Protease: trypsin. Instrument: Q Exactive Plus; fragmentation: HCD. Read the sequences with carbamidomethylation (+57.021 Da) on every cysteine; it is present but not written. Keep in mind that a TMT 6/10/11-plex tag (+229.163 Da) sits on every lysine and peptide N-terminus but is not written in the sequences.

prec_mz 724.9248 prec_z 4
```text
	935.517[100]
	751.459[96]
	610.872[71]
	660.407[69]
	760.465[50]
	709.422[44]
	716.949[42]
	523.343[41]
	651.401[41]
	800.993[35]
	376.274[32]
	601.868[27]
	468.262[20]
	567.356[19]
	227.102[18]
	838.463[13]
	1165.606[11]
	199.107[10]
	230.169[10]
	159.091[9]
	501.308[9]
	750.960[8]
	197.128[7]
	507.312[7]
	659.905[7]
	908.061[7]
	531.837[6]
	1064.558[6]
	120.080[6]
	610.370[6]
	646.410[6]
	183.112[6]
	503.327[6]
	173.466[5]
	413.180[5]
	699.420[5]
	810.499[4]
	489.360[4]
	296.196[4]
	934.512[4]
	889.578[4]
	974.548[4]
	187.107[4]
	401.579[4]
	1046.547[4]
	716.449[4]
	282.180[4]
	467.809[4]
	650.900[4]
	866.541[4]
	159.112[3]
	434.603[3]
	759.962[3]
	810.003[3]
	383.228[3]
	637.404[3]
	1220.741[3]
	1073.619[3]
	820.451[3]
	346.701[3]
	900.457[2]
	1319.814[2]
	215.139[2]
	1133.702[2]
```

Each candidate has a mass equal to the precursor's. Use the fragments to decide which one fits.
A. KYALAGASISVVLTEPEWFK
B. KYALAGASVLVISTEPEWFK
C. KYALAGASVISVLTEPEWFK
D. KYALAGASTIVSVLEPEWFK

Answer: C (KYALAGASVISVLTEPEWFK). Matched b and y ions: 18 for A, 19 for B, 21 for C and 14 for D.

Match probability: 0.99
Fragment annotation: y5 = 935.517, b11-H2O^2 = 751.459, b8^2 = 610.872, b9^2 = 660.407, b11^2 = 760.465, y3 = 709.422, b10^2 = 716.949, y2 = 523.343, b9-H2O^2 = 651.401, b12-H2O^2 = 800.993, y1 = 376.274, b8-H2O^2 = 601.868, y5^2 = 468.262, b7^2 = 567.356, internal-EP = 227.102, y4 = 838.463, y7 = 1165.606, internal-EP-CO = 199.107, whole tag = 230.169, Imm-W = 159.091, internal-LT-H2O = 197.128, b14-H2O^2 = 908.061, b6^2 = 531.837, y6 = 1064.558, Imm-F = 120.080, b5^2 = 503.327, internal-PEW = 413.180, b12^2 iso1 = 810.499, internal-SV = 187.107, y6-H2O = 1046.547, b4^2 = 467.809, b13^2 = 866.541, internal-SV-CO = 159.112, b12^2 = 810.003, b8 = 1220.741, y4-H2O = 820.451, y3-NH3^2 = 346.701, b9 = 1319.814, internal-LT = 215.139, b7 = 1133.702